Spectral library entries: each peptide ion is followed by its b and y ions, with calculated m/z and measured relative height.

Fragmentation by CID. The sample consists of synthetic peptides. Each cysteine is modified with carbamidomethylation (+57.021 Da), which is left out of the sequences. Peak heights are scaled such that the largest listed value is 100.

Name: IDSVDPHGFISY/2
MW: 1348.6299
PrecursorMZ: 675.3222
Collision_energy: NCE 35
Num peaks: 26
229.118 15 b2
269.113 44 y2
316.150 9 b3
382.197 4 y3
415.219 5 b4
468.217 1 y8++
484.727 3 b9++
517.751 5 y9++
529.266 1 y4
530.246 46 b5
541.269 3 b10++
561.267 31 y10++
584.785 28 b11++
586.287 2 y5
618.780 2 y11++
723.346 8 y6
764.357 6 b7
820.399 100 y7
821.379 36 b8
935.426 57 y8
968.447 11 b9
1034.494 11 y9
1081.531 59 b10
1121.526 41 y10
1168.563 12 b11
1236.553 8 y11

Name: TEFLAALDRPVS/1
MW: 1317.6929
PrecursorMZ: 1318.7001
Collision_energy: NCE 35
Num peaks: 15
458.272 59 y4
562.287 4 b5
573.299 2 y5
633.324 6 b6
686.383 2 y6
746.408 4 b7
757.420 4 y7
828.457 6 y8
861.435 3 b8
941.541 5 y9
1017.536 84 b9
1088.610 100 y10
1114.589 4 b10
1213.658 71 b11
1217.652 6 y11

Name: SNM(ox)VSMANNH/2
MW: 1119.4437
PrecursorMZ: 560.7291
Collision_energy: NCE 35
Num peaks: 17
202.082 42 b2
270.120 10 y2
349.118 32 b3
384.163 32 y3
386.674 19 y7++
448.186 35 b4
455.200 84 y4
460.192 74 y8++
517.213 58 y9++
535.218 19 b5
586.240 23 y5
666.259 32 b6
673.272 100 y6
737.296 16 b7
772.341 84 y7
851.339 6 b8
919.376 65 y8

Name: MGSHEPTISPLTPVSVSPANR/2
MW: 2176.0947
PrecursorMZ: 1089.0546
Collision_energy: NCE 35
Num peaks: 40
413.160 4 b4
457.252 7 y4
514.280 8 y10++
542.203 38 b5
544.284 13 y5
619.349 1 y12++
639.255 2 b6
643.352 3 y6
674.832 1 b13++
724.366 2 b14++
730.384 12 y7
740.303 4 b7
817.416 4 b16++
818.457 3 y16++
829.453 2 y8
853.387 37 b8
860.932 1 b17++
882.978 2 y17++
909.459 2 b18++
926.505 56 y9
940.419 29 b9
951.508 13 y18++
995.024 10 y19++
1001.999 1 b20++
1023.534 3 y20++
1027.553 15 y10
1037.472 2 b10
1140.637 3 y11
1150.556 9 b11
1237.690 66 y12
1251.604 20 b12
1324.722 82 y13
1437.806 9 y14
1447.725 8 b14
1534.757 1 b15
1538.854 4 y15
1633.825 9 b16
1635.906 100 y16
1720.857 5 b17
1764.949 7 y17

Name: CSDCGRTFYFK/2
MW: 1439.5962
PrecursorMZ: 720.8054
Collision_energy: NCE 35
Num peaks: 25
248.070 3 b2
294.181 24 y2
363.097 9 b3
419.153 1 b7++
457.245 14 y3
459.745 1 y7++
492.687 4 b8++
523.128 1 b4
539.761 100 y8++
574.218 11 b9++
580.149 2 b5
597.274 14 y9++
604.313 8 y4
640.790 11 y10++
647.753 8 b10++
705.361 11 y5
736.250 10 b6
837.298 6 b7
861.462 3 y6
918.483 10 y7
984.366 29 b8
1078.514 25 y8
1147.430 76 b9
1193.541 8 y9
1294.498 48 b10

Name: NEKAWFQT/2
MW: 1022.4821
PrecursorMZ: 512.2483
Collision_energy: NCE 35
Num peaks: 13
244.093 9 b2
248.124 9 y2
395.193 45 y3
443.225 14 b4
452.719 100 b7++
455.227 23 y7++
581.272 9 y4
629.304 23 b5
652.309 5 y5
776.373 18 b6
780.404 14 y6
904.431 14 b7
909.446 9 y7

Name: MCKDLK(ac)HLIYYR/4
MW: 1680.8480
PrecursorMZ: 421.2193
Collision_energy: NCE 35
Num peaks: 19
251.126 1 y3++
292.078 2 b2
338.182 3 y2
356.849 2 b8+++
364.211 2 y5++
383.226 2 y8+++
394.544 6 b9+++
409.699 20 b6++
432.740 1 y6++
464.266 11 y10+++
478.228 11 b7++
501.246 28 y3
517.793 100 y7++
534.770 13 b8++
535.200 11 b4
574.335 3 y8++
591.312 3 b9++
614.330 4 y4
727.414 1 y5

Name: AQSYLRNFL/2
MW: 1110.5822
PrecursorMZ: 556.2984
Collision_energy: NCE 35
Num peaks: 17
200.103 31 b2
279.170 9 y2
287.135 8 b3
393.213 3 y3
413.235 1 y6++
417.217 4 b7++
450.198 3 b4
456.751 4 y7++
490.751 91 b8++
520.780 8 y8++
549.314 19 y4
662.398 24 y5
719.383 10 b6
825.462 27 y6
833.426 11 b7
912.494 100 y7
980.495 9 b8